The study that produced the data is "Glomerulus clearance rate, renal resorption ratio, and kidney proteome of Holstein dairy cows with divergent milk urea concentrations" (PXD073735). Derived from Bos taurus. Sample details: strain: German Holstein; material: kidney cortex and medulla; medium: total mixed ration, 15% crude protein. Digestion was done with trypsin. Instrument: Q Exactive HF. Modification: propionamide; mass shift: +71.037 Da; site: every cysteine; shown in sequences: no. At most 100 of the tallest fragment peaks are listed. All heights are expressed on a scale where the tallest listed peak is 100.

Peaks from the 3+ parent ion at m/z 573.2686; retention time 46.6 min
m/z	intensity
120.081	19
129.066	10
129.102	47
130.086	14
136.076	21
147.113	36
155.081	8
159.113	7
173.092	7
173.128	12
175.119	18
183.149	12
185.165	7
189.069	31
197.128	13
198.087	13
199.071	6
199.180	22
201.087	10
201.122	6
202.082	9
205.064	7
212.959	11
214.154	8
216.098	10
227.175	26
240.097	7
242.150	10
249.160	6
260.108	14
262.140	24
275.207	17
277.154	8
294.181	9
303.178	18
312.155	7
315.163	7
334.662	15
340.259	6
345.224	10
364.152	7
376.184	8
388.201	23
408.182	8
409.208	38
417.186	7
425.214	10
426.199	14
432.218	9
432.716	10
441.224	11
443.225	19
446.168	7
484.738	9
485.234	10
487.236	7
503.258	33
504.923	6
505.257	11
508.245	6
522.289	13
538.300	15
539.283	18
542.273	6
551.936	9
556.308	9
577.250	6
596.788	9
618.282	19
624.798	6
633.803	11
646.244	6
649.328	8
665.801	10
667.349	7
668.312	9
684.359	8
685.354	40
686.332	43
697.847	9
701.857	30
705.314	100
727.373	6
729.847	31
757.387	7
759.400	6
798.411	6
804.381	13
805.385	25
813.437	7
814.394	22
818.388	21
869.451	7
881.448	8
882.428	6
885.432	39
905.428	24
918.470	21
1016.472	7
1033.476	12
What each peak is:
mz,ion
147.113,y1
262.140,y2
409.208,y3
522.289,y4
685.354,y5
814.394,y6
885.432,y7
443.225,y7++
665.801,y12++
388.201,b4
542.273,b6
686.332,b8
417.186,b9++
129.102,y1-H2O
130.086,y1-NH3
667.349,y5-H2O
633.803,y12-CH4SO++
668.312,b8-H2O
334.662,b8-H2O++
408.182,b9-H2O++
551.936,p-CH4SO+++
202.082,int GSG
260.108,int MGA
364.152,int AEY
376.184,int LFD
446.168,int PGSGM(ox)
120.081,immonium F
136.076,immonium Y
Top hit: KMGAPGSGM(ox)AEYLFDK
Confidence in the match: 0.99
Modified residues: oxidation on M9
Calculated monoisotopic mass: 1716.7851 Da
Bond coverage: 10 of 15
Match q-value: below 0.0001
Neutral mass: 1716.784 Da
Order not shown by the fragments: K1-A4, P5-G6, S7-G8
Likely interfering peptide: QISNLQQSISDAEQR, charge 3, m/z 572.96; its peaks: y1 175.119, b2 242.150, y2 303.178, y3 432.218, y4 503.258, b5 556.308, y5 618.282, y6 705.314, y8 905.428